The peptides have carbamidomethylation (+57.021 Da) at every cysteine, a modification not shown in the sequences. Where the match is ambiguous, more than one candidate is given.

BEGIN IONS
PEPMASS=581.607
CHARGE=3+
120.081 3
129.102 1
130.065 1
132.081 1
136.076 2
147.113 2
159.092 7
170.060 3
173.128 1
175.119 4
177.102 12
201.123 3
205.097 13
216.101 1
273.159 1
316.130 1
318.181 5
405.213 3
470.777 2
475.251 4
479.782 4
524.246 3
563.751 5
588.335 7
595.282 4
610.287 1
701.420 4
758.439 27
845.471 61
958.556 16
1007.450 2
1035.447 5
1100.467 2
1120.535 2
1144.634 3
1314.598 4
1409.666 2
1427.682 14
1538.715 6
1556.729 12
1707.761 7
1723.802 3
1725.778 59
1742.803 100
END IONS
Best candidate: WELTIPQELAYGER + a calcium ion in place of two protons (+37.947 Da) (site open)
Reliability: 90%
Measured neutral mass: 1741.799 Da
Labelled peaks: 136.076 -> Imm-Y; 159.092 -> Imm-W; 175.119 -> y1+; 316.130 -> b2+; 524.246 -> y4+; 595.282 -> y5+; 1007.450 -> a8+; 1035.447 -> b8+; 1100.467 -> y9+; 1314.598 -> y11+; 1409.666 -> y12-H2O+; 1427.682 -> y12+; 1538.715 -> y13-H2O+; 1556.729 -> y13+; 1742.803 -> parent+

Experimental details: Cleaved with trypsin. The mass spectrometer used for acquisition was Orbitrap Fusion Lumos. These are deconvoluted peaks, so an ion of higher charge, the precursor included, can appear at its 1+ m/z.